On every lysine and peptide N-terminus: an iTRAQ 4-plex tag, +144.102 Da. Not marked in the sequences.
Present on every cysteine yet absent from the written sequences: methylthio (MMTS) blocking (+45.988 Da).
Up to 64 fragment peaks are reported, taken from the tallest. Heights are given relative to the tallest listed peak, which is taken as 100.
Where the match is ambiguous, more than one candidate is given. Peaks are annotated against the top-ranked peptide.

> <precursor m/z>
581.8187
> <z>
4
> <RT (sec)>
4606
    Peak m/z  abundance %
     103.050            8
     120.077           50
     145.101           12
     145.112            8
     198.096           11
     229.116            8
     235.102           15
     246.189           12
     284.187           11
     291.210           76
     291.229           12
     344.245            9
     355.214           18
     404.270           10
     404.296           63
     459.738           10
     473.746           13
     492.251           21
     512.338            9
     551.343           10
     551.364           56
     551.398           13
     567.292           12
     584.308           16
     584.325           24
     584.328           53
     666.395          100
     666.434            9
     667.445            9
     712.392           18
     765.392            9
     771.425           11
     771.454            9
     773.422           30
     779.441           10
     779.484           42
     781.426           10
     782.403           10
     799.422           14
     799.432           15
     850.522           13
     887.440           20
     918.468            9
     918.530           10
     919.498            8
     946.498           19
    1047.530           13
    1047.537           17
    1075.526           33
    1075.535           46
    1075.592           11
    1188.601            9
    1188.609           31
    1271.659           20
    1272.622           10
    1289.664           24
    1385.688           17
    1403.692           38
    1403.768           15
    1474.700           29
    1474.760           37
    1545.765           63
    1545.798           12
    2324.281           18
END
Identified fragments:
y1	291.210
y2	404.296
y3	551.364
y4	666.395
y5	779.484
y6	850.522
b4	584.328
b5	712.392
b6	799.422
b7	946.498
b7++	473.746
b8	1075.526
b9	1188.609
b10	1289.664
b11	1403.692
b12	1474.760
b13	1545.765
b15++	887.440
b2-NH3	355.214
b4-NH3	567.292
b6-NH3	782.403
b10-H2O	1271.659
b10-NH3	1272.622
b11-H2O	1385.688
a6	771.425
a8	1047.537
Interpretation: RAPDQSFELTNAAIDFLK [0.99]
Chemical formula: C99[13C]6H166N26[15N]2O31
Monoisotopic mass: 2323.2416 Da
Backbone bonds with an ion: 14 of 17
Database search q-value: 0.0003
Precursor neutral mass: 2323.246 Da
Residues whose order the peaks leave open: R1-D4

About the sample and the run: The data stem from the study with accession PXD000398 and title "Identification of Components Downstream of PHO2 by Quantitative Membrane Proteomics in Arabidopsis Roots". Biological source: Arabidopsis thaliana. The sample: material: root; fraction: SCX fraction 48. Proteins were proteolysed with trypsin. These spectra were measured on TripleTOF 5600.